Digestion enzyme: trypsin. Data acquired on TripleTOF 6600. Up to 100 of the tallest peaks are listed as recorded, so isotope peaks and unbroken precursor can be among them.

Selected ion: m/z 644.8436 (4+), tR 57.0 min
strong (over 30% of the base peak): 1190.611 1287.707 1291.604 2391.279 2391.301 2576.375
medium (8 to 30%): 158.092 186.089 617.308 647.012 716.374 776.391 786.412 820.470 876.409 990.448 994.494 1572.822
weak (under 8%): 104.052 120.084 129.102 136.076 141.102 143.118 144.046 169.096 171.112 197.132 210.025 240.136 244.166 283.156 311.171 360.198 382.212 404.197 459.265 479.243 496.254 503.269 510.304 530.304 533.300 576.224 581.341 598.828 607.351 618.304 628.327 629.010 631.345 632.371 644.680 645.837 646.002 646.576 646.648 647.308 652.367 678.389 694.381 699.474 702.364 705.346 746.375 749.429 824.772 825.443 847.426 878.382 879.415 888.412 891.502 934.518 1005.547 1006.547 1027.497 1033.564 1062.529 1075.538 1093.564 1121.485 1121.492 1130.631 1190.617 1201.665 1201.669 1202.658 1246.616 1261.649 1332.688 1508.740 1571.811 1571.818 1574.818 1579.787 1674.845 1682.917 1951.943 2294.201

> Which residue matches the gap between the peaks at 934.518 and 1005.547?
With a residue mass of 71.037, alanine (A) matches the gap of 71.029.

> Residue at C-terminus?
Lysine, symbol K.

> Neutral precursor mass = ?
2575.345 Da. Working: subtract the proton mass 1.00728 from the m/z, then multiply by 4.

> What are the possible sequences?
NAPAAAPAKAAAPAAAAPVFAAGDRTEK
How sure: very strong

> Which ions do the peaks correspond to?
y26 2391.28, y16^2+ 786.41, y9 994.49, a2 158.09, b2 186.09, y7 776.39, y6 705.35, b8-NH3 647.31, internal PAKAAA 510.30, y8 847.43, b12 1005.55, internal APAA 311.17, internal APA 240.14, y11 1190.62, y14^2+ 702.36, b6 496.25, y12 1261.65, y4 533.30, b12^2+ 503.27, y25 2294.20, y10 1093.56, y13 1332.69, y22^3+ 694.38, y1-H2O 129.10, b11 934.52, b12 iso1 1006.55, y16 1571.82, y10-H2O 1075.54, immonium F 120.08

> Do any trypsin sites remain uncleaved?
The enzyme failed to cut after K9 and R25, giving a count of 2.

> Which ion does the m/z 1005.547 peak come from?
The signal at m/z 1005.547 corresponds to b12, namely the first 12 residues (NAPAAAPAKAAA), charge 1+.

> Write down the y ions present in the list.
y4, y6, y7, y8, y9, y10, y11, y12, y13, y14, y16, y22, y25 and y26.